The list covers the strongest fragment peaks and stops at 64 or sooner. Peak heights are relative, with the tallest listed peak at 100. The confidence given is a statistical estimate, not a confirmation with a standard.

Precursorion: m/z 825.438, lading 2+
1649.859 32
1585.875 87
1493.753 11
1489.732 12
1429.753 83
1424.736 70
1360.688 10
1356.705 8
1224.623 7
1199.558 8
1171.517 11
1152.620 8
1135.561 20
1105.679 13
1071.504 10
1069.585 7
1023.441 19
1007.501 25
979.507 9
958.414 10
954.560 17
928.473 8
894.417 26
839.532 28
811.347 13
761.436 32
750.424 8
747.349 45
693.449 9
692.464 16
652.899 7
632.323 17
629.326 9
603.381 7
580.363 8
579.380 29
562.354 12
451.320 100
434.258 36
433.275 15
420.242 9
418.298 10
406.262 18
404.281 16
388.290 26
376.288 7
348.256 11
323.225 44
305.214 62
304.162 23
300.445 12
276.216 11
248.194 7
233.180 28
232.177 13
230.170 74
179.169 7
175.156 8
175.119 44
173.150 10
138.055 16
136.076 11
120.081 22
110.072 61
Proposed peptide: (tmtpro)-EM(ox)DDFLQK(tmtpro) [near certain]
Explained intensity: 37% | Bond coverage: 7 of 7 | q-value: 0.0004 | From protein: Phosphomannomutase 2 (PMM2, O15305) | Protein positions: 27-34 | Taxon: Homo sapiens | Neutral mass: 1648.861 Da | Order taken from the database: none
What each peak is:
ion	m/z
y1	451.320
y2	579.380
y3	692.464
y4	839.532
y5	954.560
y6	1069.585
b1	434.258
b4	811.347
b5	958.414
b6	1071.504
b7	1199.558
y2-NH3	562.354
y7-CH4SO	1152.620
b3-CH4SO	632.323
b4-CH4SO	747.349
b5-CH4SO	894.417
b6-CH4SO	1007.501
b7-CH4SO	1135.561
a1	406.262
F immonium	120.081
tag ion	305.214

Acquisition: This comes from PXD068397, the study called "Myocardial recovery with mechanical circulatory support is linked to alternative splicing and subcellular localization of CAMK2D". Sample organism: Homo sapiens. The digestion used trypsin. MS used: Q Exactive HF-X. Processing: isotope clusters collapsed and converted to charge 1; other peaks left as measured.